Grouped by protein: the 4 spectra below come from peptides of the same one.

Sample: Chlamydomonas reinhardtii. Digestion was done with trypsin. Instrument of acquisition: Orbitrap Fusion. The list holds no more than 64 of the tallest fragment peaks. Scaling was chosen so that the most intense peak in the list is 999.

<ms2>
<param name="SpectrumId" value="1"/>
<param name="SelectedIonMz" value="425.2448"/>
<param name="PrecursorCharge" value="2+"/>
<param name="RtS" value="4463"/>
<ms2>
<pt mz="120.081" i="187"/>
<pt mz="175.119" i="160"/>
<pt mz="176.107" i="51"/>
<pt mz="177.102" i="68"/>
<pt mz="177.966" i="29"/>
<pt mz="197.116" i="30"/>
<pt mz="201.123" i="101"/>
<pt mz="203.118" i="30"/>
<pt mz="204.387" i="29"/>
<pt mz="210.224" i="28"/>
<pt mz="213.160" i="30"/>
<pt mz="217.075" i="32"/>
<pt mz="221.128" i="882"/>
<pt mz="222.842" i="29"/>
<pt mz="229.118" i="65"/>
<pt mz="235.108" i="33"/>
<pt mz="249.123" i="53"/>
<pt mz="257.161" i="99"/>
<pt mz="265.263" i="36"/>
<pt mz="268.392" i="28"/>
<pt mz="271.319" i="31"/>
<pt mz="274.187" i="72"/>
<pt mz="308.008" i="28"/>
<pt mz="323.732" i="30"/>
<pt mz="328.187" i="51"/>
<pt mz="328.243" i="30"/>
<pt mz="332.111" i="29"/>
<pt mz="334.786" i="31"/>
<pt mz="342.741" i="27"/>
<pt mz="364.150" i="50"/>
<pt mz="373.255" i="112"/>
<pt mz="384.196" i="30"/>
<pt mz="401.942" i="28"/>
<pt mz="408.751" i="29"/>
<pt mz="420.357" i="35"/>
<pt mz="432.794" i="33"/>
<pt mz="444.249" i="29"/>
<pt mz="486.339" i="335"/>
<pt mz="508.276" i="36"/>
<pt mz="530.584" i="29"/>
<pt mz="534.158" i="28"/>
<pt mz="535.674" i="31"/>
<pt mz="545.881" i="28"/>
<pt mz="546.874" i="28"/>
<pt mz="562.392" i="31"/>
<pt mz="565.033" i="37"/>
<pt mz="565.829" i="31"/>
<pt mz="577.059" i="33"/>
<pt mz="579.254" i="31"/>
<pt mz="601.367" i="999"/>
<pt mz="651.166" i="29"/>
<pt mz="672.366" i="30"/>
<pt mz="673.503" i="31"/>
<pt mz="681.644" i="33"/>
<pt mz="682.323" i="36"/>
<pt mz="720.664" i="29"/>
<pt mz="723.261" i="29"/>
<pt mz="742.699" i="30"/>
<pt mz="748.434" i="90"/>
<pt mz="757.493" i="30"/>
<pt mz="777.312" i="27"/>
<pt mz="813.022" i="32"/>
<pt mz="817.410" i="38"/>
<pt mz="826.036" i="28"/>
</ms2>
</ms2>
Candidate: TFDLVVR
How sure: near certain, 99%
Peak identities: imm F at 120.08, y1 at 175.12, internal DL-CO at 201.12, internal LV at 213.16, a2 at 221.13, internal DL at 229.12, b2 at 249.12, y2-NH3 at 257.16, y2 at 274.19, internal DLV at 328.19, b3 at 364.15, y3 at 373.26, y4 at 486.34, y5 at 601.37, y6 at 748.43

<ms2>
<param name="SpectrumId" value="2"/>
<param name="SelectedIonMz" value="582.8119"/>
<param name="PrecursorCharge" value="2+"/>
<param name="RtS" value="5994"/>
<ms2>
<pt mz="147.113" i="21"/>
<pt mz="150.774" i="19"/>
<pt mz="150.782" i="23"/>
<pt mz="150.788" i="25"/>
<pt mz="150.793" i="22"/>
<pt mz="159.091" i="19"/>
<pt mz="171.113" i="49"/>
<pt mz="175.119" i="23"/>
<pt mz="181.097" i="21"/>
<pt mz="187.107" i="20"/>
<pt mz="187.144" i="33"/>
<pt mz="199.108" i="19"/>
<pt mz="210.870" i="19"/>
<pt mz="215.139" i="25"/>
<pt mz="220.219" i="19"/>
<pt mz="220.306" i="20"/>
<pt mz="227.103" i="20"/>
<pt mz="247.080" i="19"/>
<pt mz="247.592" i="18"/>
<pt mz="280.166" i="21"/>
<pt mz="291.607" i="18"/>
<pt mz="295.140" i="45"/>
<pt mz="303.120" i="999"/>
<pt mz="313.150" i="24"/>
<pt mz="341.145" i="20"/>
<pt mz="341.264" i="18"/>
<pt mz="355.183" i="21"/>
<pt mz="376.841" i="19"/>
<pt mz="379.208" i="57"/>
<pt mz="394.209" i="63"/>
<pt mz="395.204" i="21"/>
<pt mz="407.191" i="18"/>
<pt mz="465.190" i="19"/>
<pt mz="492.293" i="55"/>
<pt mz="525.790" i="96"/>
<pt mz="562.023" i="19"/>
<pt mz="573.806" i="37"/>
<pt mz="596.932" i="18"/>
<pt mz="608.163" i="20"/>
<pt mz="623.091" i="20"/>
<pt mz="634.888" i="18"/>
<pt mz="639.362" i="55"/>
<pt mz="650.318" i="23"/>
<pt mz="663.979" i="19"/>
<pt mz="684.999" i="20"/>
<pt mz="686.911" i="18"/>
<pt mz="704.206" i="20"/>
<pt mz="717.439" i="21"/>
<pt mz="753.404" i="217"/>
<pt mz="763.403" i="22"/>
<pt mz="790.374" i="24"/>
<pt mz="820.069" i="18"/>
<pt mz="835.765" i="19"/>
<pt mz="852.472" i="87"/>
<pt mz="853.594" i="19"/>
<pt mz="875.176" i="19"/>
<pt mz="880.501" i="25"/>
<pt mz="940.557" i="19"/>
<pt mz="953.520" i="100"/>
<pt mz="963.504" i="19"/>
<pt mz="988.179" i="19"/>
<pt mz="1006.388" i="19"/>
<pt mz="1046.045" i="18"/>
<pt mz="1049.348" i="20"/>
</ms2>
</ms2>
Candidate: GGPTVNFLGFR
How sure: near certain, 99%
Peak identities: y1 at 175.12, b4-H2O at 295.14, b4 at 313.15, y3 at 379.21, b5-H2O at 394.21, y4 at 492.29, y9^2 at 525.79, parent-H2O^2 at 573.81, y5 at 639.36, y6 at 753.40, y7 at 852.47, y8 at 953.52

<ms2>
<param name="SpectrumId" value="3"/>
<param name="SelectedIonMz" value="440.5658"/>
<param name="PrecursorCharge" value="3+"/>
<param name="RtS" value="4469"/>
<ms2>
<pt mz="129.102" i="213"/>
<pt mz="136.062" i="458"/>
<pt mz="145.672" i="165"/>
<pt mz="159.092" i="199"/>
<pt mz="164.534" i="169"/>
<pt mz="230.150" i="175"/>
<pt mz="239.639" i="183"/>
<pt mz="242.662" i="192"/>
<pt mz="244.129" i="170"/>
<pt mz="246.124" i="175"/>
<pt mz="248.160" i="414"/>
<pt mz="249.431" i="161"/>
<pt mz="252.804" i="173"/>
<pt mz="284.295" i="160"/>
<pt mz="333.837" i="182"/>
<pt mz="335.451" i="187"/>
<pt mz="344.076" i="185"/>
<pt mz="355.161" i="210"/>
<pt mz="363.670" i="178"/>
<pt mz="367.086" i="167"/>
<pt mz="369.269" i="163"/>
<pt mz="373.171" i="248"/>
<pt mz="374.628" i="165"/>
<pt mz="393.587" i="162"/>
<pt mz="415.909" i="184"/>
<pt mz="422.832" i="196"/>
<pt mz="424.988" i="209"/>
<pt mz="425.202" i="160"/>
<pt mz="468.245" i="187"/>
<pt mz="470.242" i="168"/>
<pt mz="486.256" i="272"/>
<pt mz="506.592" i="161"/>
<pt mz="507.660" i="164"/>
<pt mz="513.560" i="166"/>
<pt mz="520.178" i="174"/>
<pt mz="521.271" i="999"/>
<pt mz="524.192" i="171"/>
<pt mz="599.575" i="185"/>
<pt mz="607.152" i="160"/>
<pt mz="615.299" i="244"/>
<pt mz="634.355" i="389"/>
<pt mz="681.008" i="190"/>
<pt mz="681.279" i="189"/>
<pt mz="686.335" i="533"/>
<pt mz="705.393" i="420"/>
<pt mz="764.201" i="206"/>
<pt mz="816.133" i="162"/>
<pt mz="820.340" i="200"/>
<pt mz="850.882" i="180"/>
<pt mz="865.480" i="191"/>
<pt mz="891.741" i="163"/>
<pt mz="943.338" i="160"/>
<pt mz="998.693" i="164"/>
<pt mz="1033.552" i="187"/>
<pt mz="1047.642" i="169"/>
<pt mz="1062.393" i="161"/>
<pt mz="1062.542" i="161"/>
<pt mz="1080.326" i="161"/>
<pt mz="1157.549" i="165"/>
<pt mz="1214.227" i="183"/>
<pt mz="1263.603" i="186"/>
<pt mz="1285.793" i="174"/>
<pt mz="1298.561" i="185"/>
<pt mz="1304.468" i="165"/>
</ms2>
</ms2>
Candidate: KDEIEALSWTK
How sure: near certain, 99%
Peak identities: y1-H2O at 129.10, imm W at 159.09, y2-H2O at 230.15, b2 at 244.13, y2 at 248.16, b3-H2O at 355.16, b3 at 373.17, b4-H2O at 468.25, b4 at 486.26, y4 at 521.27, b5 at 615.30, y5 at 634.36, b6 at 686.34, y6 at 705.39

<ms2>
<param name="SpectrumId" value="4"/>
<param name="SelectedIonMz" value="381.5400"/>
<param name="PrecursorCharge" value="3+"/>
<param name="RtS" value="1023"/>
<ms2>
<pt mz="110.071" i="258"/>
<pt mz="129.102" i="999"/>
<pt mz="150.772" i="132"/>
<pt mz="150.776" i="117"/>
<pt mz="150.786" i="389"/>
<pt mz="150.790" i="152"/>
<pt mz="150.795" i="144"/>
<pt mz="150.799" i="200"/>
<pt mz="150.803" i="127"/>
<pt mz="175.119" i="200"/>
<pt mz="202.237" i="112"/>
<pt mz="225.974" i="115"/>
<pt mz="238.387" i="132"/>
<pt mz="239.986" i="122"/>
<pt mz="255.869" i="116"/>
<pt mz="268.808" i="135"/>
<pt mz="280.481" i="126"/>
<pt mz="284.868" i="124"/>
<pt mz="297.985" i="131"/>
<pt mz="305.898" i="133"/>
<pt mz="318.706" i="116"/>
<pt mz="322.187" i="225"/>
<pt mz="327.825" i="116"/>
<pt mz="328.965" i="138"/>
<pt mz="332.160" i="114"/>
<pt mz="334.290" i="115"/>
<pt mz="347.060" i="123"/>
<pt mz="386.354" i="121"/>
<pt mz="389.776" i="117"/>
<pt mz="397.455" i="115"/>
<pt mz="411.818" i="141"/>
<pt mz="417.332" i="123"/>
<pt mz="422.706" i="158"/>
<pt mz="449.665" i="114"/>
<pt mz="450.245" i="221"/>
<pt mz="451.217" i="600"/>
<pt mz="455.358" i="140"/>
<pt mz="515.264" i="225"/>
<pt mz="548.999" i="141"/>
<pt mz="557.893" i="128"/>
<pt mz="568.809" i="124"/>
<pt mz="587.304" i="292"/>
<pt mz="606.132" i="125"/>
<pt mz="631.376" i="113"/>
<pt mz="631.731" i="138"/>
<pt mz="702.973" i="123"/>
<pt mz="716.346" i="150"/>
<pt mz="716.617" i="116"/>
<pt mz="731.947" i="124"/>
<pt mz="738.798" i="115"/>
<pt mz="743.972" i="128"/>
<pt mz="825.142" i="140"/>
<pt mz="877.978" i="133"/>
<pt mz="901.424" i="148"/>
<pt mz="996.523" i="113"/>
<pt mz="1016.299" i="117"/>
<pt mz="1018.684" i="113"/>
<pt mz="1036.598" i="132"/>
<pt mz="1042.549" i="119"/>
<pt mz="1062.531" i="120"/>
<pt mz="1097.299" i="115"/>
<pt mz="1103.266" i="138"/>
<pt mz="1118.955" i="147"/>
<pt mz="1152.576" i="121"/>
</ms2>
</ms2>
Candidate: LKGGAEHQFR
How sure: near certain, 99%
Peak identities: imm H at 110.07, y1 at 175.12, y2 at 322.19, y7^2 at 422.71, y3 at 450.25, y8^2 at 451.22, y9^2 at 515.26, y4 at 587.30, y5 at 716.35, y8 at 901.42

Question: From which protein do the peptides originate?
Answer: FACT complex subunit SSRP1 (CHLRE_01g029450v5, A0A2K3E6M5).

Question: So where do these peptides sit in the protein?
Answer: KDEIEALSWTK (46-56), GGPTVNFLGFR (69-79), TFDLVVR (411-417), LKGGAEHQFR (418-427).

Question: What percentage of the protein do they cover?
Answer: Covered: 39 of 698 residues = 6%.